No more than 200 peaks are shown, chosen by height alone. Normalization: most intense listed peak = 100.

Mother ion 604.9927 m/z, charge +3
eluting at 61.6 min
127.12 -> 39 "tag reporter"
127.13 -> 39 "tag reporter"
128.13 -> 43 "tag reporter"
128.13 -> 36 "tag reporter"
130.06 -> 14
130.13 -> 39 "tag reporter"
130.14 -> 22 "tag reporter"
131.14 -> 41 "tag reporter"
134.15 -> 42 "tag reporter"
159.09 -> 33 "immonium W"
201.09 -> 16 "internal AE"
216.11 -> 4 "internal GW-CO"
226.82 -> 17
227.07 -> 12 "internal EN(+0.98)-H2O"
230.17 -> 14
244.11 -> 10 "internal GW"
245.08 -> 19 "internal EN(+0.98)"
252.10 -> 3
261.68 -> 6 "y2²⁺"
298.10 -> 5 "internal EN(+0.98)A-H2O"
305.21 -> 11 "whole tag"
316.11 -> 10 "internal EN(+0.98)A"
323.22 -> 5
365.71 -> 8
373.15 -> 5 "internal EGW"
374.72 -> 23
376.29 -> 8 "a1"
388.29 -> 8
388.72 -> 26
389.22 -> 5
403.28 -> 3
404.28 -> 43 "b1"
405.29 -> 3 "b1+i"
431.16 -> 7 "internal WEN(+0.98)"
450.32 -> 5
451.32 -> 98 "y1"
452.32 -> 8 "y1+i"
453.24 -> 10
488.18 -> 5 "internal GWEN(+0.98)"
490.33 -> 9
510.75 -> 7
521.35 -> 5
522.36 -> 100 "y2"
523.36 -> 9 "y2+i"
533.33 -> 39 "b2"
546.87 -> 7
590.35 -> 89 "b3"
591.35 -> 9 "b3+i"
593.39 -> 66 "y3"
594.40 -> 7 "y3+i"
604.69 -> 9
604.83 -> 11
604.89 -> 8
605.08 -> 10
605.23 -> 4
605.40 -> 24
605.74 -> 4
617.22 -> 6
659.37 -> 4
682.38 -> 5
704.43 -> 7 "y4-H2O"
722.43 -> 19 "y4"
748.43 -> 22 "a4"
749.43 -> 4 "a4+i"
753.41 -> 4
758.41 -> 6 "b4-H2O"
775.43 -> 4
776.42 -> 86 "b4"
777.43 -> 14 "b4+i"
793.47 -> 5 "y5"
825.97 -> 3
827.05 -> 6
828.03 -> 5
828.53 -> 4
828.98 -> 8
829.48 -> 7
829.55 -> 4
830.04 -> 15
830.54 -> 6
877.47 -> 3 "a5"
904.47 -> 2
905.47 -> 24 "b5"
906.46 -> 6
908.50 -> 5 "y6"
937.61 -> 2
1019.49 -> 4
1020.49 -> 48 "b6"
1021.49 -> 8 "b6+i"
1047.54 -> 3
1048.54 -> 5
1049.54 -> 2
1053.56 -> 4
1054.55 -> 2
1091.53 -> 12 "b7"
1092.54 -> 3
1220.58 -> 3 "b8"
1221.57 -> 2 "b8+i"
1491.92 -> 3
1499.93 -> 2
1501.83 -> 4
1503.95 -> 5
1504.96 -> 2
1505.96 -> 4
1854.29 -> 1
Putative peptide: (+304.21)-VEGWEN(+0.98)AEAAK(+304.21)
Assignment confidence: 99%
Could also be: none found
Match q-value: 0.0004

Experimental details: Protein cleavage by trypsin. Analysis was carried out on Orbitrap Fusion Lumos.